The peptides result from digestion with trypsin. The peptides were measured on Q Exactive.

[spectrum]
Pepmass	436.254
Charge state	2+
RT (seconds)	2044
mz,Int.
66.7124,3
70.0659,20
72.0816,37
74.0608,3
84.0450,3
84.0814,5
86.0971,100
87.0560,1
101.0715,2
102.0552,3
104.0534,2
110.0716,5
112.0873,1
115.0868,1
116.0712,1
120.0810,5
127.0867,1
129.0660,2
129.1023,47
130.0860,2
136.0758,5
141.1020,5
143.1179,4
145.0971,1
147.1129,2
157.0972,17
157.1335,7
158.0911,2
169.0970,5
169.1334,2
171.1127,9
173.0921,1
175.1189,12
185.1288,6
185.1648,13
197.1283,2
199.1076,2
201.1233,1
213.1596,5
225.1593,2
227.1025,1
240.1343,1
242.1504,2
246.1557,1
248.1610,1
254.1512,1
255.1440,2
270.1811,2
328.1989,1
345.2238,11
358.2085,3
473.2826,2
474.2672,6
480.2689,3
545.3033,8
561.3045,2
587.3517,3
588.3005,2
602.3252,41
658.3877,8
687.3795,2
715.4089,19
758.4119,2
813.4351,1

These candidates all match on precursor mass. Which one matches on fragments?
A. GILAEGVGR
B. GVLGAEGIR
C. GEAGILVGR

B, i.e. GVLGAEGIR.

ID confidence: 99%
Ions assigned:
V immonium	72.0816
E-H2O immonium	84.0450
L/I immonium	86.0971
internal GA-CO	101.0715
E immonium	102.0552
R-NH3 immonium	112.0873
internal GA	129.0660
a2+	129.1023
internal LG-CO	143.1179
b2+	157.0972
y1-NH3+	158.0911
internal LG	171.1127
y1+	175.1189
internal VL-CO	185.1648
internal VL	213.1596
internal LGA	242.1504
b3+	270.1811
y3-NH3+	328.1989
y3+	345.2238
y7++	358.2085
y4+	474.2672
y5+	545.3033
y6+	602.3252
y7+	715.4089